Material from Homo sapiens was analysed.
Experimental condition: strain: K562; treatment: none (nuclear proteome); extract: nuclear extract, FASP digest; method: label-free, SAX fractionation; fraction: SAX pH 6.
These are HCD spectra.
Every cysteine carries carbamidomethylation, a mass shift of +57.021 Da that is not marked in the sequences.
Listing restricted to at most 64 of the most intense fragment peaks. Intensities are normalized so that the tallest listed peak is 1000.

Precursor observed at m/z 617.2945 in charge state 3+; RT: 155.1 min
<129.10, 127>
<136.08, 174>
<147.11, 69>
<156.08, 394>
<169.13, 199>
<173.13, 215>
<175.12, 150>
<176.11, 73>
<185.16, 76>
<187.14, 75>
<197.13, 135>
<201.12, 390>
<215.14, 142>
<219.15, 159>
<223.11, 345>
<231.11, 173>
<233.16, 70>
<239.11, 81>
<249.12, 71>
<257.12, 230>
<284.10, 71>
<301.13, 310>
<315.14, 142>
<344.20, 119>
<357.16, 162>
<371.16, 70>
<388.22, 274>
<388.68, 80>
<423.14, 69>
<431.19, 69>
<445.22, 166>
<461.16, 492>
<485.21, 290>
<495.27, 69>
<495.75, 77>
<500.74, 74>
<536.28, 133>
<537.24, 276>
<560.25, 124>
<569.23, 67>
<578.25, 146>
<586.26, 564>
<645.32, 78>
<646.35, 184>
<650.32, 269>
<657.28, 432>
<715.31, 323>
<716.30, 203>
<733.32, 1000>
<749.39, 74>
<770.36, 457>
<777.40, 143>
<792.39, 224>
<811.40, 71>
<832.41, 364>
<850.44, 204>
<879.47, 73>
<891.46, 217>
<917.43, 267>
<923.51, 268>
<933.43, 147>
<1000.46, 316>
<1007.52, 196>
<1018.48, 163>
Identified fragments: {"y1": 156.08, "y2": 257.12, "y3": 371.16, "y4": 485.21, "y5": 586.26, "y6": 733.32, "y8": 933.43, "b2": 301.13, "b3": 461.16, "b5": 657.28, "b6": 770.36, "b7": 917.43, "b8": 1018.48, "y2-H2O": 239.11, "y5-NH3": 569.23, "y6-H2O": 715.31, "y6-NH3": 716.30, "b8-H2O": 1000.46, "b8-H2O++": 500.74, "internal-PV-CO": 169.13, "internal-TV-CO": 173.13, "internal-PV": 197.13, "internal-TV": 201.12, "internal-FT-H2O": 231.11, "internal-FT": 249.12, "internal-CPV": 357.16, "internal-TNNT": 431.19, "Imm-Y": 136.08}
Candidate sequences:
#1 YHCPVLFTVFTNNTH (99%)
Modified residues: only the fixed ones
Error: -0.0 ppm
Explained intensity: 58%
Protein match: RING-type E3 ubiquitin-protein ligase PPIL2 (PPIL2, Q13356)
Measured neutral mass: 1848.862 Da